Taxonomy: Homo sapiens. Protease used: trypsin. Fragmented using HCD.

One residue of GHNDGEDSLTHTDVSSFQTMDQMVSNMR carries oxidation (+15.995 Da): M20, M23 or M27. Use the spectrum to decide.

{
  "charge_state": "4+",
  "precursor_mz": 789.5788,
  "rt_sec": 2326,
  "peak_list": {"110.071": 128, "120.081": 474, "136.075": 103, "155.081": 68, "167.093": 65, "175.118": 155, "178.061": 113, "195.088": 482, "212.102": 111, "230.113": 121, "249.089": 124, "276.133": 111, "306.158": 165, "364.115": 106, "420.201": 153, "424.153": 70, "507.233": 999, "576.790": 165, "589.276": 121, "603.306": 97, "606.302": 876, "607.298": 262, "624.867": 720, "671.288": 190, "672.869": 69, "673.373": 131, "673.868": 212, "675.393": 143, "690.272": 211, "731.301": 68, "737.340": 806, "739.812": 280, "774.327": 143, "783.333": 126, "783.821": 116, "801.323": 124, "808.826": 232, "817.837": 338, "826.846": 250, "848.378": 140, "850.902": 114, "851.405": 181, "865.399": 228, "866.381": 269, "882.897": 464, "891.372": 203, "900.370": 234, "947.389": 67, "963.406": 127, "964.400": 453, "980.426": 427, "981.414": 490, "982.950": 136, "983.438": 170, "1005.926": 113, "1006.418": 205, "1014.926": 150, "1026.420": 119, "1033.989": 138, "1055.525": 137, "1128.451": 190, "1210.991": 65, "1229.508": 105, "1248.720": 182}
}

y6 at 737.340, y7 at 865.399 and y8 at 980.426 will fit M20 but will not fit M23. The assignment to M20 agrees with y4 at 507.233, y5 at 606.302 and y6 at 737.340, while the assignment to M27 does not. Site = M20; peptide = GHNDGEDSLTHTDVSSFQTM[Oxidation]DQMVSNMR.

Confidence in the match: 0.99
Fragment annotation: y1 = 175.118; y2 = 306.158; y3 = 420.201; y4 = 507.233; y5 = 606.302; y6 = 737.340; y7 = 865.399; y8 = 980.426; b2 = 195.088; b4 = 424.153; b10 = 1026.420; b13 2+ = 690.272; b14 2+ = 739.812; b15 2+ = 783.333; b16 2+ = 826.846; b17 2+ = 900.370; b18 2+ = 964.400; b19 2+ = 1014.926; y5-NH3 = 589.276; y7-NH3 = 848.378; y8-NH3 = 963.406; b14-NH3 2+ = 731.301; b15-H2O 2+ = 774.327; b16-H2O 2+ = 817.837; b17-H2O 2+ = 891.372; b19-H2O 2+ = 1005.926; b19-NH3 2+ = 1006.418; a2 = 167.093; int(QT-H2O) = 212.102; int(QT) = 230.113; int(TM[Oxidation]) = 249.089; int(FQ) = 276.133; int(TM[Oxidation]D) = 364.115; immonium H = 110.071; immonium F = 120.081